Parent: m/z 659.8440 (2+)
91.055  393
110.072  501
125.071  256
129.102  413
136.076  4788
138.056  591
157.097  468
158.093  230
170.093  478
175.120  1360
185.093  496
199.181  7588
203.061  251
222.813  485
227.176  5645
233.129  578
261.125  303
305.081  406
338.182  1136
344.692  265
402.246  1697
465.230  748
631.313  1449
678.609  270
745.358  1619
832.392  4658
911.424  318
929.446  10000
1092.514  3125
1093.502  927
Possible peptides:
1. IIYPSNGGDNIR | 99%
Elemental formula: C57H91N17O19 | Precursor mass error: +4.3 ppm | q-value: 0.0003 | Organism: Sordaria macrospora | Observed mass: 1317.673 Da | Order not fixed by the main ion series: G7-D9, N10-I11
Interpreted peaks: 136.076 (Y immonium) | 157.097 (int PS-CO) | 158.093 (y1-NH3) | 175.120 (y1) | 185.093 (int PS) | 199.181 (a2) | 227.176 (b2) | 233.129 (int YP-CO) | 261.125 (int YP) | 402.246 (y3) | 465.230 (y9^2) | 631.313 (y6) | 745.358 (y7) | 832.392 (y8) | 911.424 (y9-H2O) | 929.446 (y9) | 1092.514 (y10)

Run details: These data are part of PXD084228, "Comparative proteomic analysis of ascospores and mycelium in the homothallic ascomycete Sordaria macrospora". Origin (species): Sordaria macrospora. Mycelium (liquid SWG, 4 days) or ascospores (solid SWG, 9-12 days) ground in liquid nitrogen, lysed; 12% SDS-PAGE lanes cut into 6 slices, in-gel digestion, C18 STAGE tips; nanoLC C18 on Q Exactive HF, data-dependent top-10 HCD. The sample: genotype: wild type; medium: SWG medium. The digestion used trypsin. Instrument and fragmentation method: Q Exactive HF, HCD.